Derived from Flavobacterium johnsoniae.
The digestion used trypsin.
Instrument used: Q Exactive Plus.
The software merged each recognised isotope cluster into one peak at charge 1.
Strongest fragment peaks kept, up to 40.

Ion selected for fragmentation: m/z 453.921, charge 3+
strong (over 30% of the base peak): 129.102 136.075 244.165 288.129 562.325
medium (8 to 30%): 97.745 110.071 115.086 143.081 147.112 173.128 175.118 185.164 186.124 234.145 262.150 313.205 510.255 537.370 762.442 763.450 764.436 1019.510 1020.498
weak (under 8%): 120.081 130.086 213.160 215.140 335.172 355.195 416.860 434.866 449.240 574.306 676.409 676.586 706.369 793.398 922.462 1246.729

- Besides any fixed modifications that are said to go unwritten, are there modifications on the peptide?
  No, none to report.

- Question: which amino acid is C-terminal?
  Lysine, written K.

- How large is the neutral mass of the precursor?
  Multiplying (m/z − 1.00728) by 3 gives a neutral mass of 1358.741 Da.

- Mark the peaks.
  147.112 [y1 +K], 244.165 [y2 +P], 706.369 [y6], 793.398 [y7 +S], 922.462 [y8 +E], 1019.510 [y9 +P], 510.255 [y9^2], 574.306 [y10^2 +K], 213.160 [b2 +IV], 129.102 [y1-H2O], 130.086 [y1-NH3], 355.195 [y3-H2O], 185.164 [a2], 136.075 [imm. Y]

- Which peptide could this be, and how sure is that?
  IVKPESGYIEPK (almost certain)

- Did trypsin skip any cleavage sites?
  Zero missed sites.

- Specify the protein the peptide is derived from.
  Polysaccharide lyase (BKM63_19785, A0A1J7BNE0), residues 346 to 357.

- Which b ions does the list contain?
  b2.